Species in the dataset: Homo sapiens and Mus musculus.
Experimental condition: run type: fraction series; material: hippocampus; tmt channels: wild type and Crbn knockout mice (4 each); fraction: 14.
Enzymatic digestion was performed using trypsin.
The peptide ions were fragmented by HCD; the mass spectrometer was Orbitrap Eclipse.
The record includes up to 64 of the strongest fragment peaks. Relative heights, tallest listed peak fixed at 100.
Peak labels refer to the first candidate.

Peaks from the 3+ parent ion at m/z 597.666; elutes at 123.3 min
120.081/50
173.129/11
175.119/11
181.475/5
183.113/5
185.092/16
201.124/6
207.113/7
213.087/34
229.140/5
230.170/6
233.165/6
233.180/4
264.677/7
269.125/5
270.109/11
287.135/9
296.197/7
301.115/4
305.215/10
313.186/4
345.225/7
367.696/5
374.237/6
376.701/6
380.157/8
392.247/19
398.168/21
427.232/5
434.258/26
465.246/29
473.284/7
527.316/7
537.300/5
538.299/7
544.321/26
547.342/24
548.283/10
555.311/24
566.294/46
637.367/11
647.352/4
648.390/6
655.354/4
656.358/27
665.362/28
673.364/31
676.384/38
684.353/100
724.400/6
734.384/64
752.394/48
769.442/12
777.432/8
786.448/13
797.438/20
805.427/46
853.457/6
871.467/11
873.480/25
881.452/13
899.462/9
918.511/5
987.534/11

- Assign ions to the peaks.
  175.119 y1, 345.225 y3, 473.284 y4, 544.321 y5, 673.364 y6, 786.448 y7, 873.480 y8, 434.258 b1, 547.342 b2, 676.384 b3, 805.427 b4, 918.511 b5, 655.354 y6-18, 987.534 b6-18, 648.390 a3, 777.432 a4, 305.215 whole tag

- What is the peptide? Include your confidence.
  1. (tmtpro)-ELEELSLEAQGIR - firm

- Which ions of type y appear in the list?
  y1, y3, y4, y5, y6, y7 and y8.

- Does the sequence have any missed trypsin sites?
  Zero.

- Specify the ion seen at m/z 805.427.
  The signal at m/z 805.427 corresponds to b4, namely the first 4 residues (ELEE), charge 1+.

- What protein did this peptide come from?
  Eukaryotic translation initiation factor 5B (Eif5b, Q05D44, Mus musculus), residues 61 to 73.